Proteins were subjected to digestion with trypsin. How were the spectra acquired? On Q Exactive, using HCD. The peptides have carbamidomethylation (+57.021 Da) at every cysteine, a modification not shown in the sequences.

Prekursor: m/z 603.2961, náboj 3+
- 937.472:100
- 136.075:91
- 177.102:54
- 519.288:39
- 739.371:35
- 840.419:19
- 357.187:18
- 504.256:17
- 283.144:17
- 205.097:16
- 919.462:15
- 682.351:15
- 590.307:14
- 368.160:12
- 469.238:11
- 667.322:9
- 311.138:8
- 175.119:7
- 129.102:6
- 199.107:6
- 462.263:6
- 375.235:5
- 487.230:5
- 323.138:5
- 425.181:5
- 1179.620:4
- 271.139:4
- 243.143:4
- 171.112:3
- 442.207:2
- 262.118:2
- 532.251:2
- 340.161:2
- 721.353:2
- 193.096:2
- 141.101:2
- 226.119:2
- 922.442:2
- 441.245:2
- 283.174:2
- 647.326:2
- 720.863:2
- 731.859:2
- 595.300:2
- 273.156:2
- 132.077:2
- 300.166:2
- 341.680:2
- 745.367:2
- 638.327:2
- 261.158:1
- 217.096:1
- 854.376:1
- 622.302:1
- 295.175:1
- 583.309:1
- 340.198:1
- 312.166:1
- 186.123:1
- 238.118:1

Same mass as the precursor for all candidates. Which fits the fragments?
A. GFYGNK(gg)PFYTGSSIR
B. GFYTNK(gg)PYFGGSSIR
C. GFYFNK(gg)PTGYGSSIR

C
How many b and y ions match? 8 for A, 8 for B and 15 for C.

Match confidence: 0.99
Peak assignments:
136.075  imm. Y
171.112  PT-CO internal
175.119  y1
177.102  a2
199.107  PT internal
205.097  b2
262.118  FN internal
283.144  FY-CO internal
311.138  FY internal
340.161  a3
340.198  K(gg)P internal
341.680  y6++
357.187  NK(gg) internal
368.160  b3
375.235  y3
425.181  YFN internal
441.245  K(gg)PT internal
462.263  y4
469.238  y9++
504.256  FNK(gg) internal
519.288  y5
590.307  y10++
638.327  y11-H2O++
647.326  y11++
667.322  YFNK(gg) internal
682.351  y6
720.863  y12++
739.371  y7
840.419  y8
854.376  b6-NH3
919.462  y9-H2O
937.472  y9